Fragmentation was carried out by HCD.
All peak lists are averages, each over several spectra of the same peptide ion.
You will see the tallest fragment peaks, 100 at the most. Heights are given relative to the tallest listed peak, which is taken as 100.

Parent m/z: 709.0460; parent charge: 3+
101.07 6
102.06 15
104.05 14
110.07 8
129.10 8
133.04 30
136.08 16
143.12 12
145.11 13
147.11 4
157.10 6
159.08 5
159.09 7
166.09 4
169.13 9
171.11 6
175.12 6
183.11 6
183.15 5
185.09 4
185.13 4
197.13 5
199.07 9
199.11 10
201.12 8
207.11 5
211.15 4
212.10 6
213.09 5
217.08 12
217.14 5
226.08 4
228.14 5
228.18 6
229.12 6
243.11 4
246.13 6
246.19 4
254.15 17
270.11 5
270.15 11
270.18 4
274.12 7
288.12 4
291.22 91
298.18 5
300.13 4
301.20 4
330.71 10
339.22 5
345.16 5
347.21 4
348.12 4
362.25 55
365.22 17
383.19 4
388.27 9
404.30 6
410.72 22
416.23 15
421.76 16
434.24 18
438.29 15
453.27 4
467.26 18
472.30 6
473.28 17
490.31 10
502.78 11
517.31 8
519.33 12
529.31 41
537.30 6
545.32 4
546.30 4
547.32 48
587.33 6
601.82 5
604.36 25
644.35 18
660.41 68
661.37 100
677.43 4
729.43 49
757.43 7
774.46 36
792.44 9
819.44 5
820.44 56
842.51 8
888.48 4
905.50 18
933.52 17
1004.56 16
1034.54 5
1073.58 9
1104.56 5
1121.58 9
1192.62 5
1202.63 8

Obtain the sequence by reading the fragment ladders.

The precursor ion at m/z 709.0460 carries charge 3+, so its neutral mass is 2124.116 Da.

Starting from water plus a proton (19.018), the y series reads from the C-terminus:
y1 291.22: +272.20 = K(+144.10)
y2 362.25: +71.03 = A
y3 490.31: +128.06 = Q
y4 604.36: +114.05 = N
y5 661.37: +57.01 = G
y6 774.46: +113.09 = L/I
y7 905.50: +131.04 = M
y8 1034.54: +129.04 = E
y9 1121.58: +87.04 = S
y10 1192.62: +71.04 = A
The gap from the last y ion to the whole peptide (MH+) is 932.50, which corresponds to a gap that this step does not resolve

The b-ion series, read from the N-terminus, with a start of 1.007 (one proton):
b2 347.21: +346.20 = possibly T + T, after taking off the terminal +144.10
b3 434.24: +87.03 = S
b4 547.32: +113.08 = L/I
b5 660.41: +113.09 = L/I
b(n) 820.44: +160.03 = a gap consistent with C + G
b(n) 933.52: +113.08 = L/I
b(n) 1004.56: +71.04 = A

Together the steps give [346.20 Da]SLL[160.03 Da]LASEMLGNQAK(itraq4), with each open stretch written as its mass. Any L could be I.

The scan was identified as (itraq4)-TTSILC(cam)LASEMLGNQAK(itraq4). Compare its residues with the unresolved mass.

Gap 346.20 -> (itraq4)-TT (346.197)
Gap 160.03 -> C(cam) (160.031)
Calculated mass 2124.116 Da; observed 2124.116 Da.

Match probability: 99%
What each peak is:
ion	m/z
Q immonium	101.07
E immonium	102.06
M immonium	104.05
C(cam) immonium	133.04
LG-CO internal	143.12
intact tag	145.11
AS internal	159.08
LG internal	171.11
SI-H2O internal	183.11
LA internal	185.13
SE-H2O internal	199.07
SI internal	201.12
SE internal	217.08
NQ internal	243.11
LC(cam)-CO internal	246.13
ASE-H2O internal	270.11
LC(cam) internal	274.12
ASE internal	288.12
y1	291.22
GNQ internal	300.13
C(cam)LA internal	345.16
b2	347.21
SEM internal	348.12
y2	362.25
b3-H2O	416.23
b3	434.24
y3-H2O	472.30
y3-NH3	473.28
y3	490.31
a4	519.33
b4-H2O	529.31
b4	547.32
y4-NH3	587.33
y4	604.36
y5-NH3	644.35
b5	660.41
y5	661.37
y6-NH3	757.43
y6	774.46
a6	792.44
b6	820.44
y7-NH3	888.48
y7	905.50
b7	933.52
b8	1004.56
y8	1034.54
b9-H2O	1073.58
y9-NH3	1104.56
y9	1121.58
y10	1192.62
b10-H2O	1202.63